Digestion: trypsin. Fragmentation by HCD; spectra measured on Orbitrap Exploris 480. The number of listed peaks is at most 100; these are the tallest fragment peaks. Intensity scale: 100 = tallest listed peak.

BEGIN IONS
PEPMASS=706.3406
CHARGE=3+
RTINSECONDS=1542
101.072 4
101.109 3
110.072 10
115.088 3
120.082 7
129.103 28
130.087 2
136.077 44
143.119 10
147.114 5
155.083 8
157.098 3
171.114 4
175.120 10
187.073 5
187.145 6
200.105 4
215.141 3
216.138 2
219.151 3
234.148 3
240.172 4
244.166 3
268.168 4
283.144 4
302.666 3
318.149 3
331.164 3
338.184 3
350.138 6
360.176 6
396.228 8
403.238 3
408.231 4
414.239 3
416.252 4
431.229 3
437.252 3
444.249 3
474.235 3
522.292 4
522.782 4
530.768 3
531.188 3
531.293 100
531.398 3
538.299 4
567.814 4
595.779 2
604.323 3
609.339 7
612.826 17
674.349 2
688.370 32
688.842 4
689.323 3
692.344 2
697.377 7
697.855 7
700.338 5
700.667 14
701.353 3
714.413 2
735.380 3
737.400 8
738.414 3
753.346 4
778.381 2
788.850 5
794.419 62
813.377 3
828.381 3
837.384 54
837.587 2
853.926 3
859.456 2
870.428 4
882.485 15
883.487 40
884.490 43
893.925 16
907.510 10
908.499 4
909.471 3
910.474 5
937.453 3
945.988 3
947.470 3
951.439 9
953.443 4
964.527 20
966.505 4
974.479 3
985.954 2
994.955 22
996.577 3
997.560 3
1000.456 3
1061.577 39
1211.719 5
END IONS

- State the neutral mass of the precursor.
  The value is 2116.000 Da, the product of (m/z − 1.00728) and 3.

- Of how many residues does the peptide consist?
  It has 18 residues.

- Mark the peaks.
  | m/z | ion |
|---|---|
| 101.072 | immonium Q |
| 101.109 | a1 |
| 175.120 | y1 |
| 216.138 | b2 |
| 302.666 | y5++ |
| 331.164 | b3 |
| 360.176 | y6++ |
| 416.252 | a4 |
| 444.249 | b4 |
| 474.235 | y8++ |
| 595.779 | y10++ |
| 604.323 | y5 |
| 700.338 | parent-H2O+++ |
| 700.667 | parent-NH3+++ |
| 753.346 | y12++ |
| 788.850 | y13++ |
| 828.381 | y14-H2O++ |
| 837.384 | y14++ |
| 893.925 | y15++ |
| 909.471 | b8-H2O |
| 947.470 | y8 |
| 951.439 | y16++ |
| 985.954 | y17-H2O++ |
| 994.955 | y17++ |

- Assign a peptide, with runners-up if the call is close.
  KSDLPAWEQDLDDRSGER (99%)